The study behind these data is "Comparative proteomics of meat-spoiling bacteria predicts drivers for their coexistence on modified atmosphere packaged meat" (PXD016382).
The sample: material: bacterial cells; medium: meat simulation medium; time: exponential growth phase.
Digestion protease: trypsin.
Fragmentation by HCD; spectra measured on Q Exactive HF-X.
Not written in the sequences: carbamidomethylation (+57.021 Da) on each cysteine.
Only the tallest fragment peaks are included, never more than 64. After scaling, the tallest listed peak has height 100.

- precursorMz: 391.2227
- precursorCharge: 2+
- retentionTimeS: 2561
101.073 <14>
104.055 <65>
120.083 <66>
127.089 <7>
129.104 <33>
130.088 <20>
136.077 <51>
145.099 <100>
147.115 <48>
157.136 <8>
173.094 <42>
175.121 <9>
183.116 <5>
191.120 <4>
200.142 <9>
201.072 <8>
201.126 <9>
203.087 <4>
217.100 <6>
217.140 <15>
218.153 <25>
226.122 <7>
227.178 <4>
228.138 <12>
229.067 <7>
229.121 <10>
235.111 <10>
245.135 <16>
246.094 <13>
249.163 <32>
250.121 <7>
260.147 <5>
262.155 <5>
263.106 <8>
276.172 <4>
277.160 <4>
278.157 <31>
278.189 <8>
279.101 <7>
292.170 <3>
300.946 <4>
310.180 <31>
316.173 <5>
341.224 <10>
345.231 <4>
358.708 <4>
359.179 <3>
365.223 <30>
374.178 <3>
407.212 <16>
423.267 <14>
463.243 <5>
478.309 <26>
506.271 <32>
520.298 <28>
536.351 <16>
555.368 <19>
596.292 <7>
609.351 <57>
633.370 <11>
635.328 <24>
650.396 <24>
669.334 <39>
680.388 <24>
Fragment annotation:
147.12	y1 +K
218.15	y2 +A
365.22	y3 +F
478.31	y4 +L
609.35	y5 +M
680.39	y6 +A
173.09	b2 +TA
635.33	b6
129.10	y1-H2O
130.09	y1-NH3
200.14	y2-H2O
201.13	y2-NH3
145.10	a2
203.09	int. AM
217.14	int. ML-CO
245.14	int. ML
316.17	int. AML
463.24	int. AMLF
104.06	M immonium
120.08	F immonium
ID: TAMLFAK
ID confidence: 0.99
Modifications: none
Mass error: +13.4 ppm
Backbone bonds with an ion: 6 of 6
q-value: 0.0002
Observed mass: 780.431 Da